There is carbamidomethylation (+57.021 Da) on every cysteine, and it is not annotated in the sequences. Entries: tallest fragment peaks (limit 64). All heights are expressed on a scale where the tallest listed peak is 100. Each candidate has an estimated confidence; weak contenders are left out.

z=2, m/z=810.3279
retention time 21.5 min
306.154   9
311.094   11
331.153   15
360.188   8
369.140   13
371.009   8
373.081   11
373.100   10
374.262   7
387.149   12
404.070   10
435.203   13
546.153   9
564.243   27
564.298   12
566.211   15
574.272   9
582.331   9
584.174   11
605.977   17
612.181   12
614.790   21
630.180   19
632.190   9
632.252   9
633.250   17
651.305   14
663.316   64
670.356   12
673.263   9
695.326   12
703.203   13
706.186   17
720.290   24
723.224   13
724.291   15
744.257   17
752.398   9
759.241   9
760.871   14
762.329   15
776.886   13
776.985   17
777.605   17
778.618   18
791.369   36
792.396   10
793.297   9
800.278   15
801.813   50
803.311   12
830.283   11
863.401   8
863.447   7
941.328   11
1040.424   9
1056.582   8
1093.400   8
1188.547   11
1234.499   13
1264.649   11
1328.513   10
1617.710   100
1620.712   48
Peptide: EQEY[Phospho]QAQVEEMR, almost certain, 99%
PTMs: phosphorylation on Y4; Precursor error: +4.8 ppm; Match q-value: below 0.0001; Neutral mass: 1618.641 Da
Annotated peaks:
306.154   9 = y2
311.094   11 = unknown
331.153   15 = unknown
360.188   8 = unknown
369.140   13 = b3-18
371.009   8 = unknown
373.081   11 = unknown
373.100   10 = unknown
374.262   7 = unknown
387.149   12 = b3
404.070   10 = unknown
435.203   13 = y3
546.153   9 = unknown
564.243   27 = y4
564.298   12 = unknown
566.211   15 = unknown
574.272   9 = unknown
582.331   9 = unknown
584.174   11 = unknown
605.977   17 = unknown
612.181   12 = unknown
614.790   21 = unknown
630.180   19 = b4
632.190   9 = unknown
632.252   9 = unknown
633.250   17 = unknown
651.305   14 = unknown
663.316   64 = y5
670.356   12 = unknown
673.263   9 = y10-17^2
695.326   12 = unknown
703.203   13 = unknown
706.186   17 = unknown
720.290   24 = unknown
723.224   13 = unknown
724.291   15 = unknown
744.257   17 = unknown
752.398   9 = unknown
759.241   9 = unknown
760.871   14 = unknown
762.329   15 = unknown
776.886   13 = unknown
776.985   17 = unknown
777.605   17 = unknown
778.618   18 = unknown
791.369   36 = y6
792.396   10 = unknown
793.297   9 = unknown
800.278   15 = unknown
801.813   50 = parent-17^2
803.311   12 = unknown
830.283   11 = unknown
863.401   8 = unknown
863.447   7 = unknown
941.328   11 = unknown
1040.424   9 = unknown
1056.582   8 = unknown
1093.400   8 = unknown
1188.547   11 = unknown
1234.499   13 = unknown
1264.649   11 = unknown
1328.513   10 = unknown
1617.710   100 = unknown
1620.712   48 = unknown

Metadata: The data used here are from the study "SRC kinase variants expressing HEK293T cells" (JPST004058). Taxonomy: Homo sapiens. Experimental condition: strain: HEK293T; material: cell lysate; extract: TiO2 phosphopeptide enrichment. Cleaved with trypsin.